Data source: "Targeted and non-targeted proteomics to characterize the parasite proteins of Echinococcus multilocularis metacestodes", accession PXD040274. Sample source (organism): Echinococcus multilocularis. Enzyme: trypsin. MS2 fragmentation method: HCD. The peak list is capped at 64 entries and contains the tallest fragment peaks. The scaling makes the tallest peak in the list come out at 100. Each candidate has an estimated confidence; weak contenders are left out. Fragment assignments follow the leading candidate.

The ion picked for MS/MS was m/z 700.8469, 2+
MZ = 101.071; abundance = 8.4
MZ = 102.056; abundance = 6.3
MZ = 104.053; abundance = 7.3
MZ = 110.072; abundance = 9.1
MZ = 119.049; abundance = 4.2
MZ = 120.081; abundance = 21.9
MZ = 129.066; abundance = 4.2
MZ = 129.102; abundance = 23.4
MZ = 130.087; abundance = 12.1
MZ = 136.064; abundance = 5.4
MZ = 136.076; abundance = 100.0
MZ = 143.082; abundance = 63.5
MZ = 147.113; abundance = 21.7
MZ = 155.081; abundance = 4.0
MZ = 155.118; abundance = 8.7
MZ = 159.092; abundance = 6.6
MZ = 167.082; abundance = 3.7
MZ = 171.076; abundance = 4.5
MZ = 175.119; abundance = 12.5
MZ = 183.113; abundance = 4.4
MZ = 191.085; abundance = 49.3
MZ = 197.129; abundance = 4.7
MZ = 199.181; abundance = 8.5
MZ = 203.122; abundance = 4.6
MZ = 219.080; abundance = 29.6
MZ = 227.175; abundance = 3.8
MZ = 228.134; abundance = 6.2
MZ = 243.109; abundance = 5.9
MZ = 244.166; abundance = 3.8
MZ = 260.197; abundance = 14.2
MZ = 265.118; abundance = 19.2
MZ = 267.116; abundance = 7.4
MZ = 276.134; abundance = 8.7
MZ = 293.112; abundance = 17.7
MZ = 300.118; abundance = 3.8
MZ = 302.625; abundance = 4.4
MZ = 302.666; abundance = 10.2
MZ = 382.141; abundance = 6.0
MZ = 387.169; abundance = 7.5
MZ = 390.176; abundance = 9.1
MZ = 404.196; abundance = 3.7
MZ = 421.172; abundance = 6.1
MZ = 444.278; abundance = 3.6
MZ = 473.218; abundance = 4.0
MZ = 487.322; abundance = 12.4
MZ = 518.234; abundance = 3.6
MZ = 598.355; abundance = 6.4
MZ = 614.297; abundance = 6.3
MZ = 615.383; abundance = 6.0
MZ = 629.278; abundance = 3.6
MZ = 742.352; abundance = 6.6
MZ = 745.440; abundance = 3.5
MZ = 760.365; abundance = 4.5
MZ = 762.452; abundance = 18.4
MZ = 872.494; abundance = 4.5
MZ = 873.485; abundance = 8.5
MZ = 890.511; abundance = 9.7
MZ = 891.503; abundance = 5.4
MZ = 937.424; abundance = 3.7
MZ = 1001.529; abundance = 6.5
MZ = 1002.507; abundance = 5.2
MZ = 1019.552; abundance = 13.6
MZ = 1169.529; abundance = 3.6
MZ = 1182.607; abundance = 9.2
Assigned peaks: 136.08: imm(Y), 191.09: a(2), 219.08: b(2), 129.10: y(1)-H2O, 120.08: imm(F), 147.11: y(1), 265.12: YE-CO internal, 762.45: y(6), 293.11: YE internal, 260.20: y(2), 1019.55: y(8), 487.32: y(4), 130.09: y(1)-NH3, 890.51: y(7), 1182.61: y(9), 390.18: FQN internal, 276.13: QF internal, 873.49: y(7)-NH3, 199.18: IL-CO internal, 101.07: imm(Q), 104.05: imm(M), 598.36: y(5)-NH3, 102.06: imm(E), 228.13: NI internal, 421.17: YEQ internal, 382.14: b(3), 615.38: y(5), 243.11: QN internal, 227.18: IL internal, 404.20: QFQ internal, 518.23: QFQN internal
Top candidate: SMYEQFQNILK - firm
PTMs: none; Chemical formula: C63H97N15O19S; Precursor mass error: -1.0 ppm; Share of listed intensity explained: 67%; Cleavages seen: 8 of 10; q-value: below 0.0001; Protein: Signal recognition particle 54 kDa protein (EmuJ_000163100, A0A087W017); Residues: 331-341; Taxon: Echinococcus multilocularis; Residues whose order the peaks leave open: S1-M2, N8-I9